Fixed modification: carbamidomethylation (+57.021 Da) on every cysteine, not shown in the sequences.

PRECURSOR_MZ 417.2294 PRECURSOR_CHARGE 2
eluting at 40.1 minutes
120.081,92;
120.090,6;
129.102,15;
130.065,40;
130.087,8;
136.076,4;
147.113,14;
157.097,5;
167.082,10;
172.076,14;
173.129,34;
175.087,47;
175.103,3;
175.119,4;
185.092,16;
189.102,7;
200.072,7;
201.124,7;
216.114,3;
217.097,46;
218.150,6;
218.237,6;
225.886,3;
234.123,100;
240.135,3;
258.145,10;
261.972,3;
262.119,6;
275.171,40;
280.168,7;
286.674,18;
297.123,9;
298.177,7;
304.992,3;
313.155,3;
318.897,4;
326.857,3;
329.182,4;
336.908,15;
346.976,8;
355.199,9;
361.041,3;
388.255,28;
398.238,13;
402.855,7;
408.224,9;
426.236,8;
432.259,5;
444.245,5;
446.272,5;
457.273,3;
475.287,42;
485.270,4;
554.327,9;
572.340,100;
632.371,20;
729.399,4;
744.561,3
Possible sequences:
* NFPSLGAK | 99%
Modified residues: none; Calculated mass: 832.4443 Da; Precursor error: -0.1 ppm; Explained intensity: 62%; Cleavages seen: 6 of 7; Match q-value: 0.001; Protein: Hyaluronan/mRNA-binding protein domain-containing protein (KXV57_006354, A0A229WMU7); Residues: 297-304; Taxon: Aspergillus fumigatus; Neutral mass: 832.444 Da; Order not shown by the fragments: N1-F2
Peak annotations:
120.08,imm F
129.10,y1-H2O
130.09,y1-NH3
147.11,y1
157.10,internal-PS-CO
167.08,internal-PS-H2O
185.09,internal-PS
201.12,y2-NH3
218.15,y2
234.12,a2
258.15,y3-NH3
262.12,b2
275.17,y3
286.67,y6²⁺
298.18,internal-PSL
329.18,internal-SLGA
355.20,internal-PSLG
388.26,y4
408.22,precursor-H2O²⁺
426.24,internal-PSLGA
457.27,y5-H2O
475.29,y5
554.33,y6-H2O
572.34,y6

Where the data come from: In terms of species, the sample is from Aspergillus fumigatus CEA10. Sample conditions: strain: CEA10; extract: SDS buffer extract. The enzyme used for digestion was trypsin. The instrument was Q Exactive HF.